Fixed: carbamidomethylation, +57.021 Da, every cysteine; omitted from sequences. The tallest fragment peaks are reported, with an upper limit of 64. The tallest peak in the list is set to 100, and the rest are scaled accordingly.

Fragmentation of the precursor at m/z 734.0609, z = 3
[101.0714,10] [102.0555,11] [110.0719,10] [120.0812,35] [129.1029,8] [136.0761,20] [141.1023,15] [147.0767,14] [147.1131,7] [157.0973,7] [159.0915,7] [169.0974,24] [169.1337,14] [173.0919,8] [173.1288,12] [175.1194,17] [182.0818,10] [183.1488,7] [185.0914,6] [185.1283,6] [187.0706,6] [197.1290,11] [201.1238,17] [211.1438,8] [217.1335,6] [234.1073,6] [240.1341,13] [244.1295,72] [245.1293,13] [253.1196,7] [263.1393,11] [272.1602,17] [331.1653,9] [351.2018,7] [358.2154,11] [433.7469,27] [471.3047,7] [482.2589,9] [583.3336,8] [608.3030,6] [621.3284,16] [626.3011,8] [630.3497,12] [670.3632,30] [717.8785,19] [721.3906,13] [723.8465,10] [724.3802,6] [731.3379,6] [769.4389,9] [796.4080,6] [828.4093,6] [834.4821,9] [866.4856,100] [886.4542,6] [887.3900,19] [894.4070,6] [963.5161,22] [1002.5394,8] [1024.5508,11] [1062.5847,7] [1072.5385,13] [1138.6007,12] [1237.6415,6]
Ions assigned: {"175.1194": "y1 +R", "583.3336": "y5", "670.3632": "y6 +S", "769.4389": "y7 +V", "866.4856": "y8 +P", "433.7469": "y8++", "1024.5508": "y10 +GT", "1138.6007": "y11 +N", "169.0974": "b2 +AP", "240.1341": "b3 +A", "608.3030": "b7", "721.3906": "b8 +L", "834.4821": "b9 +L", "963.5161": "b10 +E", "1062.5847": "b11 +V", "141.1023": "a2", "244.1295": "int(VSG)", "272.1602": "int(GLT)", "482.2589": "int(PGDVL)", "102.0555": "immonium E", "110.0719": "immonium H"}
Best hit: APAPGDVLLEVNGTPVSGLTHR
ID confidence: almost certain
Next best: none close
Modified residues: none
Elemental formula: C96H158N28O31
Precursor error: -1.8 ppm
Share of listed intensity explained: 50%
Bonds covered: 13 of 21
Protein: Membrane-associated guanylate kinase, WW and PDZ domain-containing protein 3 (MAGI3, Q5F488)
Protein positions: 66-87
Taxon: Gallus gallus

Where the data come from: Conditions of this sample: organism: Gallus gallus; fraction: high-pH fraction 7. Proteolytic enzyme: trypsin. These are HCD spectra acquired on Q Exactive.